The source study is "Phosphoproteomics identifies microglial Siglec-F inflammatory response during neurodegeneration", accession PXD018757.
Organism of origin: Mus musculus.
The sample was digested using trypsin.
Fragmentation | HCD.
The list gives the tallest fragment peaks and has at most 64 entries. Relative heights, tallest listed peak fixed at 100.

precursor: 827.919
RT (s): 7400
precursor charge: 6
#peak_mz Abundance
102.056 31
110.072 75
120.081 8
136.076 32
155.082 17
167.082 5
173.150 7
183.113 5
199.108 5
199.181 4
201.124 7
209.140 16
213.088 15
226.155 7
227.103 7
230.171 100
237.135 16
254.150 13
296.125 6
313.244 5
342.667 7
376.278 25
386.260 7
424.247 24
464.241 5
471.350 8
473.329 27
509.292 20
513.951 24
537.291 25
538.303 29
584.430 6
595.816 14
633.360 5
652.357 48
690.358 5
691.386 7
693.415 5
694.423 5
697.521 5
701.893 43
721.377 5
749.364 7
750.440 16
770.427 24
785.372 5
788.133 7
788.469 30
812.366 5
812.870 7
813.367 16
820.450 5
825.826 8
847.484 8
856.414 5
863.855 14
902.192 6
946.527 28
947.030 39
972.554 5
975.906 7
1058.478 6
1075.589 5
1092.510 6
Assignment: [TMT6plex]-GSYM[Oxidation]EVEDNRS[Phospho]QVET[Phospho]EDLILK[TMT6plex]PGVVHVIDIDRGEEK[TMT6plex]
Certainty: high, 90%
Chemical formula: C199[13C]12H346N51[15N]3O76P2S | Bond coverage: 14 of 35 | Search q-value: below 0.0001 | Source protein: Aquaporin-4 (Aqp4, P55088) | Location: 275-310 | Protein's organism: Mus musculus
Annotated peaks: imm E 102.056, imm H 110.072, imm Y 136.076, int PG 155.082, int VH-CO 209.140, tag ion 230.171, int VH 237.135, int PGV 254.150, y1 376.278, y5^2 424.247, int LK[TMT6plex] 471.350, a3 509.292, y11^3 513.951, b3 537.291, y7^2 538.303, y8^2 595.816, y9^2 652.357, y4 691.386, int LILK[TMT6plex] 697.521, y10^2 701.893, b5-CH4SO 749.364, y16^3 750.440, y11^2 770.427, a5 785.372, y17^3 788.133, b12-H3PO4^2 812.366, b12-H3PO4^2 iso1 812.870, b5 813.367, y18^3 825.826, y5 847.484, y15^2 946.527, y15^2 iso1 947.030, y7 1075.589, b8-CH4SO 1092.510